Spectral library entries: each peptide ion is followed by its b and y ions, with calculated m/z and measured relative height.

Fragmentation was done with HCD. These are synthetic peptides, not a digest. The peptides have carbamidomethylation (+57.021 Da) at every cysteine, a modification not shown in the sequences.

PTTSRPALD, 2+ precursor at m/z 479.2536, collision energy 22
[134.045, 7] (y1+)
[199.108, 58] (b2+)
[247.129, 6] (y2+)
[300.155, 4] (b3+)
[356.193, 7] (b7++)
[387.187, 2] (b4+)
[412.735, 74] (b8++)
[415.219, 15] (y4+)
[430.727, 3] (y8++)
[543.289, 15] (b5+)
[571.320, 5] (y5+)
[658.352, 17] (y6+)
[711.378, 7] (b7+)
[759.400, 100] (y7+)
[824.462, 8] (b8+)
[860.447, 53] (y8+)

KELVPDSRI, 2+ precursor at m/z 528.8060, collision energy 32
[258.145, 17] (b2+)
[294.161, 3] (y5++)
[371.229, 12] (b3+)
[375.235, 72] (y3+)
[463.259, 1] (b8++)
[470.297, 27] (b4+)
[490.262, 2] (y4+)
[587.315, 100] (y5+)
[682.377, 11] (b6+)
[686.383, 26] (y6+)
[799.467, 40] (y7+)
[928.510, 27] (y8+)

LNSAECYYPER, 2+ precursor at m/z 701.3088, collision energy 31
[175.119, 21] (y1+)
[228.134, 46] (b2+)
[304.162, 4] (y2+)
[315.166, 19] (b3+)
[386.203, 3] (b4+)
[401.214, 95] (y3+)
[444.189, 3] (y6++)
[515.246, 3] (b5+)
[564.278, 48] (y4+)
[675.277, 1] (b6+)
[727.341, 47] (y5+)
[887.372, 91] (y6+)
[1016.414, 87] (y7+)
[1087.451, 45] (y8+)
[1174.483, 100] (y9+)
[1288.526, 18] (y10+)

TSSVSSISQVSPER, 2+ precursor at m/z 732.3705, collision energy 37
[175.119, 23] (y1+)
[189.087, 14] (b2+)
[276.119, 8] (b3+)
[375.187, 3] (b4+)
[401.214, 26] (y3+)
[488.246, 42] (y4+)
[587.315, 20] (y5+)
[715.373, 15] (y6+)
[802.405, 92] (y7+)
[915.489, 29] (y8+)
[1002.521, 47] (y9+)
[1089.553, 100] (y10+)
[1188.622, 13] (y11+)
[1275.654, 12] (y12+)

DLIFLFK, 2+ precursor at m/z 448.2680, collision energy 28
[147.113, 6] (y1+)
[229.118, 43] (b2+)
[294.181, 28] (y2+)
[334.213, 4] (y5++)
[342.202, 6] (b3+)
[407.265, 16] (y3+)
[489.271, 2] (b4+)
[554.334, 63] (y4+)
[667.418, 100] (y5+)

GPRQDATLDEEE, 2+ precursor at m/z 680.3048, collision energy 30
[148.060, 45] (y1+)
[155.081, 5] (b2+)
[277.103, 38] (y2+)
[311.183, 9] (b3+)
[363.680, 12] (b7++)
[406.146, 8] (y3+)
[420.222, 6] (b8++)
[439.241, 6] (b4+)
[477.736, 64] (b9++)
[542.257, 33] (b10++)
[554.268, 18] (b5+)
[606.778, 11] (b11++)
[625.305, 33] (b6+)
[726.353, 62] (b7+)
[839.437, 93] (b8+)
[954.464, 100] (b9+)
[1083.506, 80] (b10+)
[1212.549, 25] (b11+)

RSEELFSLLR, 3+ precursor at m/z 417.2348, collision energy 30
[175.119, 21] (y1+)
[244.140, 4] (b2+)
[244.663, 2] (y4++)
[288.203, 22] (y2+)
[318.197, 2] (y5++)
[373.183, 18] (b3+)
[401.287, 24] (y3+)
[488.319, 98] (y4+)
[502.226, 100] (b4+)
[615.310, 67] (b5+)
[635.388, 46] (y5+)
[748.472, 2] (y6+)
[762.378, 6] (b6+)
[849.410, 2] (b7+)

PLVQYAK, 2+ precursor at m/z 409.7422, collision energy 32
[147.113, 39] (y1+)
[211.144, 65] (b2+)
[218.150, 32] (y2+)
[310.213, 16] (b3+)
[381.213, 78] (y3+)
[438.271, 26] (b4+)
[509.272, 32] (y4+)
[601.334, 6] (b5+)
[608.340, 100] (y5+)
[721.424, 76] (y6+)